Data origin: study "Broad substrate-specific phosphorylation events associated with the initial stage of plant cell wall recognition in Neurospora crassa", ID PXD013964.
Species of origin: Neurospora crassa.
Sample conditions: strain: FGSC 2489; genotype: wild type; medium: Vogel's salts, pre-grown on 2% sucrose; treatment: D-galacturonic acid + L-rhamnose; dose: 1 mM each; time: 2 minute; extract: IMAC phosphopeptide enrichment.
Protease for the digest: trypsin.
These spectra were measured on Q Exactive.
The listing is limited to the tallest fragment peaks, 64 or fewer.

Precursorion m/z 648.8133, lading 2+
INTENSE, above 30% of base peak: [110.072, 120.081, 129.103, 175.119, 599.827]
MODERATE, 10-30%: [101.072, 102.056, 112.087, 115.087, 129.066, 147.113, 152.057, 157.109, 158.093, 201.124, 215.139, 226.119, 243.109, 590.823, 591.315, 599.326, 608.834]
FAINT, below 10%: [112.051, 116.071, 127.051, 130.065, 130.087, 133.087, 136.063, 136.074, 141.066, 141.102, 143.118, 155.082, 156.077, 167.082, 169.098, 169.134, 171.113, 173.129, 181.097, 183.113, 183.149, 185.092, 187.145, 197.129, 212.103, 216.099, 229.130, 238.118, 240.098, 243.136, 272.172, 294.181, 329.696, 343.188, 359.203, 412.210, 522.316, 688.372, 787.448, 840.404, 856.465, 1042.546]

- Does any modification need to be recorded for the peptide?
  Yes, it bears phosphorylation on S3.

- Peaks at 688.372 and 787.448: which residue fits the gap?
  Between the peaks lies a gap of 99.076, matching valine (V), for which the residue mass is 99.068.

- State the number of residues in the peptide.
  It contains 11 residues.

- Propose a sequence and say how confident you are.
  RWS[+79.9663]VNSAGLAR
Conf.: very strong
Other possibilities: -

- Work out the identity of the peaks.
  175.119 is y1 +R, 688.372 is y7, 787.448 is y8 +V, 343.188 is b2 +RW, 157.109 is y1-H2O, 158.093 is y1-NH3, 229.130 is y2-NH3, 856.465 is y9-H3PO4, 1042.546 is y10-H3PO4, 412.210 is b3-H3PO4, 840.404 is b8-H3PO4, 599.827 is precursor-H3PO4^2+, 216.099 is internal-SAG, 112.087 is immonium R-NH3

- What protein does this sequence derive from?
  DUF4045 domain-containing protein (NCU00219, Q7RXK8), residues 325 to 335.

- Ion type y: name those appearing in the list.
  y1, y7 and y8.

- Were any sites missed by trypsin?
  1 in total, after R1.